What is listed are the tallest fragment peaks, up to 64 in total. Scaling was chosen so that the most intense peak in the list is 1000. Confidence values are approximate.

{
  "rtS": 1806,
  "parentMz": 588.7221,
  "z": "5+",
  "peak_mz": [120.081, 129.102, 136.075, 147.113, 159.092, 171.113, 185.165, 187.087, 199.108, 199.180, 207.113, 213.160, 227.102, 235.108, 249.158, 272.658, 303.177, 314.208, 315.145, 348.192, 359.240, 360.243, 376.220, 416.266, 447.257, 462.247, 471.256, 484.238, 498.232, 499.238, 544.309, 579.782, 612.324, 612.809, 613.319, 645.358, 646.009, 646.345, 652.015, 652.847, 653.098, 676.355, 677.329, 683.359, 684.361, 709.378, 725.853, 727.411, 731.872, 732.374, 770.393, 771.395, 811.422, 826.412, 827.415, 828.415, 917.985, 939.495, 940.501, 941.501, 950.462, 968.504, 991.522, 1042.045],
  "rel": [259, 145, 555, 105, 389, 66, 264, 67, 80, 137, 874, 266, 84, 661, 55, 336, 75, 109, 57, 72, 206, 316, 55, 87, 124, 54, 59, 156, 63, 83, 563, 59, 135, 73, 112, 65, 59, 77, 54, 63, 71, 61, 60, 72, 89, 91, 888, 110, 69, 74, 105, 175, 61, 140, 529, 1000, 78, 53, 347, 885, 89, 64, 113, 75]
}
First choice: VLTPEEAASLIKHGHHIGLSGFTPAGTAK (confidence 90%)
Mods: none
Chemical formula: C132H211N37O39
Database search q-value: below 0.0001
Organism: Akkermansia muciniphila
Precursor neutral mass: 2938.574 Da
Residues the ladder does not order: V1-L2, P4-A8, S9-F22, G26-A28
Fragment assignments: 120.081: immonium F, 129.102: y1-H2O, 147.113: y1, 185.165: a2, 213.160: b2, 272.658: y6 2+, 314.208: b3, 376.220: y4, 447.257: y5, 544.309: y6, 645.358: y7, 811.422: b8

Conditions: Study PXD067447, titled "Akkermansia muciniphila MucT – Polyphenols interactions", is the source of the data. The sample analysed here came from Akkermansia muciniphila ATCC BAA-835. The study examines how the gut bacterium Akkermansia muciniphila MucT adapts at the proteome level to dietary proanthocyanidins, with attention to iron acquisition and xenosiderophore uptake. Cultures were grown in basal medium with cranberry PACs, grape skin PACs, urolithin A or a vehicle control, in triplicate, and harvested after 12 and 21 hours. The sample: strain: MucT (ATCC BAA-835); material: cells; medium: basal medium; treatment: vehicle control; time: 21 h. Enzymatic digestion was performed using trypsin. Run on Orbitrap Exploris 480, fragmented with HCD.